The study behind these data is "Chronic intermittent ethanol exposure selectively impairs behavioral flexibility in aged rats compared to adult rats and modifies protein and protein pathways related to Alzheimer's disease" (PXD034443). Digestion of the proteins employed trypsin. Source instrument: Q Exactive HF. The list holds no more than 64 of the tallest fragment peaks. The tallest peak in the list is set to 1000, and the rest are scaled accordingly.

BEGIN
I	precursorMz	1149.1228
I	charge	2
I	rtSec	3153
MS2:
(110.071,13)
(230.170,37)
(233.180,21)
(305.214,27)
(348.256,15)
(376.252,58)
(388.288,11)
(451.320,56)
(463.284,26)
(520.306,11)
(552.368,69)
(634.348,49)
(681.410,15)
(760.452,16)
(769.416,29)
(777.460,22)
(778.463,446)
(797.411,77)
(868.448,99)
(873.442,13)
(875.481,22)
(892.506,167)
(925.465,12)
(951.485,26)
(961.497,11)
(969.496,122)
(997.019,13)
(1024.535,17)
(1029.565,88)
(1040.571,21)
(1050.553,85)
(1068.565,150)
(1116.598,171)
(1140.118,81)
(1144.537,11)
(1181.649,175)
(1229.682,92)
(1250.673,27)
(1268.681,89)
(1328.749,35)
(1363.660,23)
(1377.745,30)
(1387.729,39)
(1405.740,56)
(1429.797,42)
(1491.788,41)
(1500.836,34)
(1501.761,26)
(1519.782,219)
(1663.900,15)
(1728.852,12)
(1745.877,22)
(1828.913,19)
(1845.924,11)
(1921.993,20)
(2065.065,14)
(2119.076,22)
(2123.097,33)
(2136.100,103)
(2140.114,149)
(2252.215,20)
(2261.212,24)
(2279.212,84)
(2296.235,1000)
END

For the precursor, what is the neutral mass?
(m/z − 1.00728) × 2 = 2296.231 Da.

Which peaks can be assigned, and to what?
ion	m/z
y1	451.320
y2	552.368
y3	681.410
y4	778.463
y5	892.506
y6	1029.565
y7	1116.598
y8	1229.682
y9	1328.749
y10	1429.797
y11	1500.836
y12	1663.900
y15	1921.993
y15(2+)	961.497
b1	376.252
b2	463.284
b3	520.306
b4	634.348
b5	797.411
b6	868.448
b7	969.496
b8	1068.565
b9	1181.649
b10	1268.681
b11	1405.740
b12	1519.782
b14	1745.877
b14(2+)	873.442
y4-H2O	760.452
y5-NH3	875.481
b7-H2O	951.485
b8-H2O	1050.553
b10-H2O	1250.673
b11-H2O	1387.729
b12-H2O	1501.761
b14-NH3	1728.852
b15-H2O	1828.913
a1	348.256
a5	769.416
a8	1040.571
a11	1377.745
a12	1491.788
p-H2O(2+)	1140.118
imm. H	110.071
tag ion	305.214

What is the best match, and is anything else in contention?
  [+304.2071]-ASGNYATVISHNPETK[+304.2071] (very high)